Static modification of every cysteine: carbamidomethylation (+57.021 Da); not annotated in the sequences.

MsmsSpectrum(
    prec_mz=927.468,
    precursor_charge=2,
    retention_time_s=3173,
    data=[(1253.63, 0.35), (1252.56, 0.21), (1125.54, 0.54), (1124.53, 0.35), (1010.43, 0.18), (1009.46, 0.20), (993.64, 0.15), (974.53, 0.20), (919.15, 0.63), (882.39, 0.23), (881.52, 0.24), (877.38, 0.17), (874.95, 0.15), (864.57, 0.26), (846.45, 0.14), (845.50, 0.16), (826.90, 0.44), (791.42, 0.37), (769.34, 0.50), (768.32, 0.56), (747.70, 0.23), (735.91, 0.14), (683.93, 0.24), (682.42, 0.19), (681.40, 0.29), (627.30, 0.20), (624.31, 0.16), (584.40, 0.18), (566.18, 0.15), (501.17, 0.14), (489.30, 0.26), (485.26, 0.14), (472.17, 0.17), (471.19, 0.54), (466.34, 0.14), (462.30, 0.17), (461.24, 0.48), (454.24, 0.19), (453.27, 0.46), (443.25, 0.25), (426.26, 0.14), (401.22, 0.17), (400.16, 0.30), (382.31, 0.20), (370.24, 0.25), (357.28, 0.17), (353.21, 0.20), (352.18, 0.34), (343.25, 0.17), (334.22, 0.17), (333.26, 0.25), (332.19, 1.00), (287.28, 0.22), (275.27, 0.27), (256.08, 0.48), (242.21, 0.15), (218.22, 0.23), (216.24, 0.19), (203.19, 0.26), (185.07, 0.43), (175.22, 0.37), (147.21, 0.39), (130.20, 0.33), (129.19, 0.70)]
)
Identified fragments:
147.21 → y1 +K
218.22 → y2 +A
275.27 → y3 +G
332.19 → y4 +G
461.24 → y5 +E
624.31 → y6 +Y
681.40 → y7 +G
768.32 → y8 +S
881.52 → y9 +I
1009.46 → y10 +Q
1124.53 → y11 +D
1252.56 → y12 +K
747.70 → y15^2+ +GAI
826.90 → y17^2+ +AS
203.19 → b2 +TT
489.30 → b6
845.50 → b9 +IKD
129.19 → y1-H2O
443.25 → y5-H2O
185.07 → b2-H2O
343.25 → b4-H2O
400.16 → b5-H2O
584.40 → b7-H2O
175.22 → a2
462.30 → y5 iso1
Best candidate: TTASGAIKDQISGYEGGAK
Posterior probability: 99%
Also possible: none close
Mods: none
Molecular formula: C78H128N22O30
Monoisotopic mass: 1852.9167 Da
Intensity explained: 46%
Bonds covered: 15 of 18
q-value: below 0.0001
Observed mass: 1852.921 Da
Order taken from the database: A3-S4, G5-A6

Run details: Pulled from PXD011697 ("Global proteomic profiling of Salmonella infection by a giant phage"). The sample was taken from Salmonella phage SPN3US. Peptides were produced with trypsin as the protease. Acquisition instrument: Orbitrap Fusion Lumos. Fragment masses are of low resolution, good to about 0.5 m/z.